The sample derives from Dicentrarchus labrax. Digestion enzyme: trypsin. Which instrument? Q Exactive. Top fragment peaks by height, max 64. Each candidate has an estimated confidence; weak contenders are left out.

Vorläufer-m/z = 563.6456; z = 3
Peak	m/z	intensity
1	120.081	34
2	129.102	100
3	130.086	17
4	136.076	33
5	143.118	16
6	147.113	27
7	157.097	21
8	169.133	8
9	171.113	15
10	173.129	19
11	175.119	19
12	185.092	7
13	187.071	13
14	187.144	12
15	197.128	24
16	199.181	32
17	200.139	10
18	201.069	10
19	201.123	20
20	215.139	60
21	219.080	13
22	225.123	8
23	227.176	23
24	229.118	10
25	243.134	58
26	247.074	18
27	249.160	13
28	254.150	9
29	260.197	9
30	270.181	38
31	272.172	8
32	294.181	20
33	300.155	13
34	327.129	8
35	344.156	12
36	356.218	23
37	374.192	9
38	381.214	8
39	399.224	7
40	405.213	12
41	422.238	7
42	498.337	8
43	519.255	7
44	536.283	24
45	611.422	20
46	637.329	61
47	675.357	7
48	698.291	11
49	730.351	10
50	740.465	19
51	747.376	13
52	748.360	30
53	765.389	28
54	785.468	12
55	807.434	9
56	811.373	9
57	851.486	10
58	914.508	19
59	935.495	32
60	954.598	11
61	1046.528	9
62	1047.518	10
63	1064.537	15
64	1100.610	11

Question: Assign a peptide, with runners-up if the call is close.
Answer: {"GVILEIEGLQTNQFK": "confident, 98%"}

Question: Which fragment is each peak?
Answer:
y1 147.113
y2 294.181
y3 422.238
y4 536.283
y5 637.329
y6 765.389
y8 935.495
y9 1064.537
b2 157.097
b3 270.181
y1-NH3 130.086
y3-NH3 405.213
y4-NH3 519.255
y6-H2O 747.376
y6-NH3 748.360
y6-H2O²⁺ 374.192
y9-H2O 1046.528
y9-NH3 1047.518
a2 129.102
internal GL-CO 143.118
internal GL 171.113
internal EG 187.071
internal IL-CO 199.181
internal LE-CO 215.139
internal LE-H2O 225.123
internal IL 227.176
internal LE 243.134
internal IEG 300.155
internal QTN 344.156
internal ILE 356.218
immonium F 120.081

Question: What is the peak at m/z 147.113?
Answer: Peak m/z 147.113 -> y1: the last residue (K), charge 1+.

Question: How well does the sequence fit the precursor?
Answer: From the calculated m/z, 563.6454, an error of +0.3 ppm follows.